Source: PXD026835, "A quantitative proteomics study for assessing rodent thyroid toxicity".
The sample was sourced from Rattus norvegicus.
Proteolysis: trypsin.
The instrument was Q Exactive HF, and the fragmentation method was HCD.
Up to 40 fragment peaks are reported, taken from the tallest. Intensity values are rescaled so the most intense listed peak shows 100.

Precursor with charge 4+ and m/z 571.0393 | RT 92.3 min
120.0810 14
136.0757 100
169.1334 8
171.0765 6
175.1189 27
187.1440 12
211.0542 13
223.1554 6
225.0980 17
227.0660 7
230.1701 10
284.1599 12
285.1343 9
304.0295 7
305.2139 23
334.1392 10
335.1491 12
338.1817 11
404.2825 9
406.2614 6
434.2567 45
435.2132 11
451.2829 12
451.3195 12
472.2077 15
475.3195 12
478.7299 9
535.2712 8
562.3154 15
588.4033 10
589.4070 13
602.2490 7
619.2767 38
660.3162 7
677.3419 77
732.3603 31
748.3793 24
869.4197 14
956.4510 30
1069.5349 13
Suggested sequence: [TMTpro]-EQDAYSTLLSHIFHC[Carbamidomethyl]R
Conf.: 99%
Competing matches: none
Chemical formula: C94[13C]7H154N26[15N]2O30S
Share of listed intensity explained: 78%
Backbone bonds with an ion: 12 of 15
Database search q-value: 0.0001
Species: Rattus norvegicus
Fragment assignments: 120.0810 imm. F | 136.0757 imm. Y | 175.1189 y1 | 225.0980 int(SH) | 285.1343 int(FH) | 305.2139 tag ion | 335.1491 y2 | 338.1817 int(LSH) | 406.2614 a1 | 434.2567 b1 | 435.2132 y6^2 | 472.2077 y3 | 478.7299 y7^2 | 535.2712 y8^2 | 562.3154 b2 | 602.2490 y4-NH3 | 619.2767 y4 | 660.3162 b3-NH3 | 677.3419 b3 | 732.3603 y5 | 748.3793 b4 | 869.4197 y6 | 956.4510 y7 | 1069.5349 y8